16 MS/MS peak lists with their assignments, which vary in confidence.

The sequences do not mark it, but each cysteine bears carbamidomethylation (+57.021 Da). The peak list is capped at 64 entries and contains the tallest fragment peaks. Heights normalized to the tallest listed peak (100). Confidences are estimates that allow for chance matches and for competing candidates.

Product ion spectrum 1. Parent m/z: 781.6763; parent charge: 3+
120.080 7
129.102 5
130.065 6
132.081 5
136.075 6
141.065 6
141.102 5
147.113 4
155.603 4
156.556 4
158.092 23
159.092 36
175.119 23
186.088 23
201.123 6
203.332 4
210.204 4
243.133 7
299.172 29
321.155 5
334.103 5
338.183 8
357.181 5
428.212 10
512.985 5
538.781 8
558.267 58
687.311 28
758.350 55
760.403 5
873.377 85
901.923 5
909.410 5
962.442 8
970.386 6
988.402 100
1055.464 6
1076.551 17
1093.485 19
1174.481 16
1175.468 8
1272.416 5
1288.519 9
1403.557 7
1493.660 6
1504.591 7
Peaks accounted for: imm Y 136.08 | a2 158.09 | imm W 159.09 | y1 175.12 | b2 186.09 | internal-SL 201.12 | internal-LE 243.13 | b3 299.17 | y2-NH3 321.16 | y2 338.18 | b4 428.21 | y4 558.27 | y5 687.31 | y6 758.35 | y7 873.38 | y8-H2O 970.39 | y8 988.40 | y9 1174.48 | y10 1288.52 | y11 1403.56 | y12 1504.59
Suggested sequence: NALENPSLTDNWDDAEGYYR
How sure: 99%
Source protein: Serine/threonine-protein kinase PRP4 homolog (LOC113508107, A0A7E5X158) | Residues: 531-550 | Protein's organism: Trichoplusia ni | Residues whose order the peaks leave open: N1-A2, N5-L8, G17-Y18

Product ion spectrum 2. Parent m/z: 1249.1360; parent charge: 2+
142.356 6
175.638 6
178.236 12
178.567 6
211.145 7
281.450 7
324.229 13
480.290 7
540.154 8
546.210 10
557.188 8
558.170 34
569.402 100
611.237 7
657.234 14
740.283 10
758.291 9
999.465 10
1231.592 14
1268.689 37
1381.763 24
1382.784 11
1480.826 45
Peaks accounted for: internal-PL 211.15 | internal-PLL 324.23 | b5-H2O 557.19 | b5-NH3 558.17 | y5 569.40 | b6-NH3 657.23 | b7-NH3 758.29 | y11 1268.69 | y12 1381.76 | y13 1480.83
Suggested sequence: QTDDDVTEIVIDEQNNVPLLVK
How sure: 60%

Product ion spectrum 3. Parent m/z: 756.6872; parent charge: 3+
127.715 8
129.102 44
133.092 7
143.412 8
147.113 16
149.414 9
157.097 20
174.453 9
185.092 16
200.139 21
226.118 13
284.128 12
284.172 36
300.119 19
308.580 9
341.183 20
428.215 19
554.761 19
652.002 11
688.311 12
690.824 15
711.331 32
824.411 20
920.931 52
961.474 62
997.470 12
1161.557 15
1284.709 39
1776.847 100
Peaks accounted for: y1-H2O 129.10 | y1 147.11 | a2 157.10 | b2 185.09 | y2 284.17 | b3 300.12 | internal-PDK 341.18 | b4 428.22 | b10(2+) 554.76 | y5 688.31 | b7 711.33 | b8 824.41 | y15(2+) 920.93 | b9 961.47 | y15-CH4SO 1776.85
Suggested sequence: SPDKPADLHM[Oxidation]VEIMEM[Oxidation]QHK
How sure: 65%
Other possibilities: SPDKPADLHM[Oxidation]VEIM[Oxidation]EMQHK (30%)
The fragments leave the site open.
Source protein: T-complex protein 1 subunit zeta (LOC113496326, A0A7E5VT10) | Residues: 181-199 | Protein's organism: Trichoplusia ni

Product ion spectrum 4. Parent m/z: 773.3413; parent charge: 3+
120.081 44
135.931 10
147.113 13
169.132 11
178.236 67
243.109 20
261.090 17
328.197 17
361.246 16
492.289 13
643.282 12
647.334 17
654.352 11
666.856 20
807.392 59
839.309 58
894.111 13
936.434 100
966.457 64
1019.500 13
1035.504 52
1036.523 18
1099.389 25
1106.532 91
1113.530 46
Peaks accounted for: y1 147.11 | internal-ME 261.09 | y3 361.25 | y4 492.29 | y7 807.39 | b8 839.31 | y8 936.43 | y9 1035.50 | b10 1099.39 | y10 1106.53
Suggested sequence: M[Oxidation]MSMSSPAMEIAVEGEEMTIK
How sure: 35%
Other possibilities: MMSM[Oxidation]SSPAMEIAVEGEEMTIK (30%); MM[Oxidation]SMSSPAMEIAVEGEEMTIK (25%)
The fragments leave the site open.
Source protein: Fatty acid-binding protein-like (LOC113491740, A0A7E5V8S4) | Residues: 32-52 | Protein's organism: Trichoplusia ni

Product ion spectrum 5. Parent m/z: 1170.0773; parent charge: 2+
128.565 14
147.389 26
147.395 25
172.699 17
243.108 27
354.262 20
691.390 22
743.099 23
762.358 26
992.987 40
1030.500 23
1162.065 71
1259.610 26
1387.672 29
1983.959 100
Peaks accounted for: b2 243.11 | y9 1030.50 | y12 1387.67 | y17 1983.96
Suggested sequence: QNIPEQEIKNDESEVNPVTR
How sure: 90%
Source protein: Protein AATF (LOC113506159, A0A7E5WWA5) | Residues: 428-447 | Protein's organism: Trichoplusia ni | Residues whose order the peaks leave open: Q1-N2, P4-I8, K9-D11, E12-R20

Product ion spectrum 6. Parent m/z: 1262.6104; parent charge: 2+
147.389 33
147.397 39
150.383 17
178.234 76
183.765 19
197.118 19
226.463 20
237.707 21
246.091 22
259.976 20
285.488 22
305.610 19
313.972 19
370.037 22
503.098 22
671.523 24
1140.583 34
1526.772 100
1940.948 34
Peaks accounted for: b2 246.09 | y14 1526.77 | y18 1940.95
Suggested sequence: MNPLQGELDPNSSDHVVAMTQLK
How sure: 60%

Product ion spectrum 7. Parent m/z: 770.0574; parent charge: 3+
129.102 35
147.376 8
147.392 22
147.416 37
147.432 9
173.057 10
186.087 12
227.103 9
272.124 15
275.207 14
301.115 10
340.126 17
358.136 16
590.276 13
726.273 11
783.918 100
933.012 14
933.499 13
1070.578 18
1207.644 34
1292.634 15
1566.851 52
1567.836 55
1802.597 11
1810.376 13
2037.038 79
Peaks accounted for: y1-H2O 129.10 | b2 173.06 | internal-GQ 186.09 | b3 272.12 | y2 275.21 | internal-DGQ 301.12 | internal-GDGQ 358.14 | y13(2+) 783.92 | y16(2+) 933.01 | y9 1070.58 | y10 1207.64 | y13 1566.85 | y18 2037.04
Suggested sequence: DGVGDGQIPYVHSHEVTEIKK
How sure: 90%
Source protein: Piwi-like protein Siwi (LOC113497222, A0A7E5VWI4) | Residues: 744-764 | Protein's organism: Trichoplusia ni | Residues whose order the peaks leave open: D1-G2, G4-D5, G6-I8, P9-V11, S13-I19

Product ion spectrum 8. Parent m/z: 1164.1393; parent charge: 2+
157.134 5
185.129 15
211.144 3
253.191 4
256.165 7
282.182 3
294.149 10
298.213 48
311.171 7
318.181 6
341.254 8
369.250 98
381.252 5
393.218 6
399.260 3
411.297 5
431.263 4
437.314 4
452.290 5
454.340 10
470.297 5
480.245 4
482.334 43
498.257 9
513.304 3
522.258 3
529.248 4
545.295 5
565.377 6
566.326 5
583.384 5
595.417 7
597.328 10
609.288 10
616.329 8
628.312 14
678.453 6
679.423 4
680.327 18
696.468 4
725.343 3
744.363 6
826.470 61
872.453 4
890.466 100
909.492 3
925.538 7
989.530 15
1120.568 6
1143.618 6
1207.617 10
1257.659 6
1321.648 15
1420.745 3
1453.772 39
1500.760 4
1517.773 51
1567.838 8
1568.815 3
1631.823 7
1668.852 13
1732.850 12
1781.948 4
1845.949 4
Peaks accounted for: a2 157.13 | b2 185.13 | internal-PI 211.14 | internal-PIA 282.18 | y2 294.15 | b3 298.21 | internal-NPV 311.17 | a4 341.25 | b4 369.25 | internal-VPIA 381.25 | y3 393.22 | internal-AIIT 399.26 | internal-IIAI 411.30 | a5 454.34 | b5 482.33 | internal-PIASE 498.26 | y4 522.26 | internal-PVNSM 529.25 | y5-CH4SO 545.30 | b6 595.42 | internal-PIASEV 597.33 | y5 609.29 | y6-CH4SO 616.33 | internal-PVNSMV 628.31 | b7-H2O 678.45 | y6 680.33 | b7 696.47 | y8-CH4SO 826.47 | y8-H2O 872.45 | y8 890.47 | y9-CH4SO 925.54 | y9 989.53 | y10 1120.57 | y11 1207.62 | y12-CH4SO 1257.66 | y12 1321.65 | y14-CH4SO 1453.77 | y14-NH3 1500.76 | y14 1517.77 | y15 1631.82 | y16 1732.85 | y17-CH4SO 1781.95 | y17 1845.95
Suggested sequence: AIIAIITNPVNSMVPIASEVM[Oxidation]K
How sure: 99%
Source protein: Malate dehydrogenase (LOC113495992, A0A7E5VRR1) | Residues: 140-161 | Protein's organism: Trichoplusia ni | Residues whose order the peaks leave open: A1-I2, P9-V10, P15-I16, M21-K22

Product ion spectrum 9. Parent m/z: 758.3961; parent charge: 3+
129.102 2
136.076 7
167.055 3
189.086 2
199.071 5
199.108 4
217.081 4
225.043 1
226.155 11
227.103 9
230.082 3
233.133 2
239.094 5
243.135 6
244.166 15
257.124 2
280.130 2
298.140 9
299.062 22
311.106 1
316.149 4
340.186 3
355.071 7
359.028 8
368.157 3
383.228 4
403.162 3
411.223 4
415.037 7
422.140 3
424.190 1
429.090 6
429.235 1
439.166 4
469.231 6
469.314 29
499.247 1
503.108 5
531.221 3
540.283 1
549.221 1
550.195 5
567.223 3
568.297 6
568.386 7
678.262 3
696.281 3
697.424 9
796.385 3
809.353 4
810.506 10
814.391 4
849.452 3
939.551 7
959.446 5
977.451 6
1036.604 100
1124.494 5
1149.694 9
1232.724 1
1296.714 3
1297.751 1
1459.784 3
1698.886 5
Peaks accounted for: y1-H2O 129.10 | imm Y 136.08 | a2 189.09 | b2-H2O 199.07 | internal-PE-CO 199.11 | b2 217.08 | y2-H2O 226.16 | internal-PE 227.10 | internal-LE 243.14 | y2 244.17 | internal-QQ 257.12 | b3-H2O 298.14 | internal-YM[Oxidation] 311.11 | b3 316.15 | internal-IPE 340.19 | b4-H2O 411.22 | internal-YM[Oxidation]I 424.19 | b4 429.24 | internal-QYM[Oxidation] 439.17 | internal-PEIE 469.23 | y4 469.31 | internal-LEQQ 499.25 | internal-QQYM[Oxidation] 567.22 | internal-PEIEV 568.30 | y5 568.39 | y6 697.42 | b7-H2O 796.39 | y7 810.51 | b7 814.39 | y14-H2O(2+) 849.45 | y8 939.55 | b8-H2O 959.45 | b8 977.45 | y9 1036.60 | b9 1124.49 | y10 1149.69 | y11-CH4SO 1232.72 | y11 1296.71 | y12 1459.78 | y14-NH3 1698.89
Suggested sequence: ESVLEQQYM[Oxidation]IPEIEVPKPK
How sure: 99%
Source protein: pyridoxal 5'-phosphate synthase (LOC113498462, A0A7E5W0W5) | Residues: 181-199 | Protein's organism: Trichoplusia ni | Residues whose order the peaks leave open: E1-S2, E5-Q7, P16-K17, P18-K19

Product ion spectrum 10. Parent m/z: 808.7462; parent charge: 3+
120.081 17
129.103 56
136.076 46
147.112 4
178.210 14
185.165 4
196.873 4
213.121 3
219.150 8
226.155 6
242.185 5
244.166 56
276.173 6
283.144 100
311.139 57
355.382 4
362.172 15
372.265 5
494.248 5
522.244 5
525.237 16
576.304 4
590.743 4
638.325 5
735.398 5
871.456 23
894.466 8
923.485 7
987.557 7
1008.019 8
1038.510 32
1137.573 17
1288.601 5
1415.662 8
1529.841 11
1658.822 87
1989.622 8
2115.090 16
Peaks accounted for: imm F 120.08 | y1-H2O 129.10 | imm Y 136.08 | y1 147.11 | y2-H2O 226.16 | internal-LK 242.19 | y2 244.17 | internal-FK 276.17 | a2 283.14 | b2 311.14 | internal-FVD 362.17 | y3 372.27 | internal-PTWH 522.24 | b4 525.24 | b5 638.33 | y6 735.40 | y8 923.49 | y17(2+) 1008.02 | y9 1038.51 | y10 1137.57 | y14 1658.82
Suggested sequence: YFVDLKPTWHVDSTESFKPK
How sure: 99%
Source protein: Mitochondrial-processing peptidase subunit alpha (LOC113492601, A0A7E5VCE4) | Residues: 278-297 | Protein's organism: Trichoplusia ni | Residues whose order the peaks leave open: Y1-F2, P7-H10, S13-T14, E15-F17

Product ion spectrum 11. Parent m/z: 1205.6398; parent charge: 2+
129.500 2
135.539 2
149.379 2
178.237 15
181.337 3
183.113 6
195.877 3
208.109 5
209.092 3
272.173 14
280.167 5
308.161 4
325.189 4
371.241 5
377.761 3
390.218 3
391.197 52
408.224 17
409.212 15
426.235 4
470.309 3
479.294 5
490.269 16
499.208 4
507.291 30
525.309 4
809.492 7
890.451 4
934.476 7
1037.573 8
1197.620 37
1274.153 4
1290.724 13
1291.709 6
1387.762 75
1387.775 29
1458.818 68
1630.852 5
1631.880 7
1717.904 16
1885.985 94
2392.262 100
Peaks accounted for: b2-H2O 208.11 | b2-NH3 209.09 | y2 272.17 | b3-NH3 308.16 | b3 325.19 | y3 371.24 | b4-H2O 408.22 | b4-NH3 409.21 | b4 426.24 | y4 470.31 | b5-H2O 507.29 | b5 525.31 | y7 809.49 | b10-H2O 934.48 | y9 1037.57 | y12 1290.72 | y13 1387.78 | y14 1458.82 | y16 1630.85 | y17 1717.90 | y19 1885.99
Suggested sequence: QPVTVPASGDAPPGVNNPLEVVPR
How sure: 99%
Residues whose order the peaks leave open: Q1-V3, P6-A7, G9-D10, P13-V15, P18-E20, P23-R24

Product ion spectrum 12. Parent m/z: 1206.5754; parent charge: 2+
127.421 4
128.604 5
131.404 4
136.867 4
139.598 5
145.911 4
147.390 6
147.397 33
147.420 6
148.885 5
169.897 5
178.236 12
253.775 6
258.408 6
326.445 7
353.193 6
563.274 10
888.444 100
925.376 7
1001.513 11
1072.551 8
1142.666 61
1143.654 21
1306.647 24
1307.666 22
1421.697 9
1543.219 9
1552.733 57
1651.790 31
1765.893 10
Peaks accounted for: y5 563.27 | y8 888.44 | y9 1001.51 | y10 1072.55 | y12 1306.65 | y13 1421.70 | y14 1552.73 | y15 1651.79
Suggested sequence: VDANTM[Oxidation]IVMDSFALPVEGTETR
How sure: 90%
Residues whose order the peaks leave open: V1-I7, S11-F12, P15-E17, G18-R22

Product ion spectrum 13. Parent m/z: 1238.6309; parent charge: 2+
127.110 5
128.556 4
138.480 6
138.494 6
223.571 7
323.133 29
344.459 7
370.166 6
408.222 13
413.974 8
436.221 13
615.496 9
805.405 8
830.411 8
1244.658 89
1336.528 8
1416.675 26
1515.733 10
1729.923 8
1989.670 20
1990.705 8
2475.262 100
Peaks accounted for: b3 323.13 | b4 436.22 | b8-H2O 830.41 | y10 1244.66 | y12 1416.68 | y15 1729.92
Suggested sequence: [Gln->pyro-Glu]-QPNLPDVTLVGDPKEDKEEITR
How sure: 60%

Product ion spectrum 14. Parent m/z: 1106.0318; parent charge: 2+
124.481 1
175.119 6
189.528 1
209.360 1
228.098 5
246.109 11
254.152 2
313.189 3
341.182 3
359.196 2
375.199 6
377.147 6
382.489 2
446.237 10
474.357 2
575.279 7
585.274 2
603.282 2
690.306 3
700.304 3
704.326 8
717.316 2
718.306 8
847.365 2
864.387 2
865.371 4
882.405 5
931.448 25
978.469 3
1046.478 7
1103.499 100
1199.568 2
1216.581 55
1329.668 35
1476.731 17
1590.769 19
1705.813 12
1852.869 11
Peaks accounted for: y1 175.12 | b3-H2O 228.10 | b3 246.11 | b4-H2O 341.18 | b4 359.20 | y3 375.20 | internal-FDN 377.15 | y4 446.24 | y5 575.28 | b6-H2O 603.28 | y6 704.33 | b7-H2O 717.32 | b7-NH3 718.31 | b8-H2O 864.39 | b8-NH3 865.37 | b8 882.41 | y8 931.45 | b9-NH3 978.47 | y9 1046.48 | y10 1103.50 | y11-NH3 1199.57 | y11 1216.58 | y12 1329.67 | y13 1476.73 | y14 1590.77 | y15 1705.81 | y16 1852.87
Suggested sequence: SGTIFDNFLIGDNIEEAAER
How sure: 99%
Source protein: Calreticulin (LOC113502294, A0A7E5WGW4) | Residues: 323-342 | Protein's organism: Trichoplusia ni | Residues whose order the peaks leave open: S1-T3, N13-I14, A18-E19

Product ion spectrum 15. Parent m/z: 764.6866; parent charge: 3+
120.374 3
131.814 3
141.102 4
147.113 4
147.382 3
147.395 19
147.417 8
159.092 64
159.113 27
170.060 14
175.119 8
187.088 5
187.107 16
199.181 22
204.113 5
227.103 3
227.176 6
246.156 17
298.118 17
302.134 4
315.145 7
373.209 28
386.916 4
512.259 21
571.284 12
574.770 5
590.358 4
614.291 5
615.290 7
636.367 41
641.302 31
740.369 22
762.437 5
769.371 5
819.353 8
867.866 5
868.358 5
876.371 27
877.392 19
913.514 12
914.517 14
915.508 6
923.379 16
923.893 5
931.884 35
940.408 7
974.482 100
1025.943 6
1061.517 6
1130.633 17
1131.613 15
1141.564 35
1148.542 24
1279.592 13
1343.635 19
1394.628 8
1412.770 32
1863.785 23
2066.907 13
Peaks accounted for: imm W 159.09 | y1 175.12 | a2 199.18 | b2 227.18 | y2 246.16 | internal-WQ 315.15 | y4 512.26 | y10(2+) 574.77 | y5 641.30 | y6 740.37 | y14(2+) 819.35 | y15-NH3(2+) 867.87 | y15(2+) 876.37 | y16-NH3(2+) 931.88 | y16(2+) 940.41 | y8 974.48 | y9 1061.52 | y10 1148.54 | y11 1279.59 | y12 1394.63
Suggested sequence: ILWQNNEDMSSPHVEHEAR
How sure: 99%
Source protein: Probable cGMP 3',5'-cyclic phosphodiesterase subunit delta (LOC113507670, A0A7E5X1M8) | Residues: 37-55 | Protein's organism: Trichoplusia ni | Residues whose order the peaks leave open: N6-E7, P12-H13, H16-E17

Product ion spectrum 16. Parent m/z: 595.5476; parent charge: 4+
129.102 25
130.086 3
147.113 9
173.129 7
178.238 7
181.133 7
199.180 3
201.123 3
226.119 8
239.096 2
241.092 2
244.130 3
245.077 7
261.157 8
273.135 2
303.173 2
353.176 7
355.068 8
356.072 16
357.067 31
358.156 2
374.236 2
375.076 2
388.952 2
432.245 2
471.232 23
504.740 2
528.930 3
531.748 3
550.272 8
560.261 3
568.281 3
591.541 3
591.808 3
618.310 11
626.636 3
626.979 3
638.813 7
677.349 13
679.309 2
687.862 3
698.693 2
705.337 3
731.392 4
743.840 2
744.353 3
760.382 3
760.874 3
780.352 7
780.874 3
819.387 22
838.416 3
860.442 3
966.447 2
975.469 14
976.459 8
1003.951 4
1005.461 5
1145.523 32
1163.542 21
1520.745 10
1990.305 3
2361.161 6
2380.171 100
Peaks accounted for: y1-H2O 129.10 | y1-NH3 130.09 | y1 147.11 | internal-AGP 226.12 | y2-NH3 244.13 | y2 261.16 | b7(2+) 353.18 | y3 374.24 | b5 471.23 | b10(2+) 531.75 | b15(3+) 550.27 | b6 568.28 | y5 618.31 | b12(2+) 638.81 | a7 677.35 | y12(2+) 687.86 | y19(3+) 698.69 | b7 705.34 | y6 731.39 | b14(2+) 760.38 | b8 819.39 | y7 860.44 | y8 975.47 | b9 1005.46 | b11-H2O 1145.52 | b11 1163.54
Suggested sequence: REGAGPHNWGTLKDEIDELNK
How sure: 99%
Source protein: Plasminogen activator inhibitor 1 RNA-binding protein-like (LOC113508773, A0A7E5X365) | Residues: 193-213 | Protein's organism: Trichoplusia ni | Residues whose order the peaks leave open: R1-E2, G3-G5, D17-E18

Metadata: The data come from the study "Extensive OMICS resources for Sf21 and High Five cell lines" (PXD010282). Organisms in this study: Spodoptera frugiperda and Trichoplusia ni. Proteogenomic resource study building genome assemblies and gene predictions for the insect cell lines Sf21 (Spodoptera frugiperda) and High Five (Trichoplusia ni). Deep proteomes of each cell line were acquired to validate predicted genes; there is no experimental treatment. Enzyme used for proteolysis: trypsin. Fragments with a clear isotope pattern were recalculated as singly charged ions.